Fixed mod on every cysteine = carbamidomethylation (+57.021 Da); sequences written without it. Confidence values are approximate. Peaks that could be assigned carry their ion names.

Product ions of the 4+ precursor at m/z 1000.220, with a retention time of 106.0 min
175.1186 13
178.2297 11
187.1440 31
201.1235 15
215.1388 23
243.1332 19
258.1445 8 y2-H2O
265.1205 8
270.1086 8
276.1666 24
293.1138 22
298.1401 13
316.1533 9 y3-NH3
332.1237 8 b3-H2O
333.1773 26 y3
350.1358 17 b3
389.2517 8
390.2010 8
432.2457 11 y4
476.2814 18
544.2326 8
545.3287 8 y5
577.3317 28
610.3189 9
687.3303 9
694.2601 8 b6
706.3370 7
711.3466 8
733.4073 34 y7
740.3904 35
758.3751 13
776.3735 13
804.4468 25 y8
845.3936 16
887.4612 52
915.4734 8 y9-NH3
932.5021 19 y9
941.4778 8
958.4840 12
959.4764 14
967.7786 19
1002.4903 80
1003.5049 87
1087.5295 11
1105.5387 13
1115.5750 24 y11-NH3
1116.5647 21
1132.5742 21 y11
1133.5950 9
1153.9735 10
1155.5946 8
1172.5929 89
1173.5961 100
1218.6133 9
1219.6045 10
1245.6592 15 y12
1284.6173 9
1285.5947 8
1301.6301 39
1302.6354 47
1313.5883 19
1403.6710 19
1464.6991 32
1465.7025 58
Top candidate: DSFSQESS(+79.97)PSS(+79.97)PSDLAKLESTVLSILEAQASTLVGEK
Chance of being right: 0.25
Lower-ranked matches: DSFSQESS(+79.97)PS(+79.97)SPSDLAKLESTVLSILEAQASTLVGEK, probability 0.05; DSFSQESS(+79.97)PSSPS(+79.97)DLAKLESTVLSILEAQASTLVGEK, probability 0.05; DSFSQES(+79.97)S(+79.97)PSSPSDLAKLESTVLSILEAQASTLVGEK, probability 0.05; other, probability 0.60
Likely interfering peptide: TLSSSTQASIEIDSLYEGIDFYTSITR (3+), giving y1 175.1186, b2 215.1388, y2 276.1666, y3 389.2517, y4 476.2814, y5 577.3317, y6 740.3904, b8 776.3735, y7 887.4612, y8 1002.4903, b11 1105.5387, y10 1172.5929, b12 1218.6133, y11 1301.6301, y12 1464.6991

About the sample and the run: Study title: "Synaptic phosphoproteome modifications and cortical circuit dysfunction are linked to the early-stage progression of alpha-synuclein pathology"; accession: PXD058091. In terms of species, the sample is from Mus musculus. Experimental condition: strain: C57; material: sensorimotor cortex homogenate; treatment: monomeric alpha-synuclein (control); time: 3 months post-injection; extract: phosphopeptide enrichment (PolyMAC). The proteins underwent trypsin digestion. Instrument and fragmentation method: Orbitrap Fusion Lumos, HCD.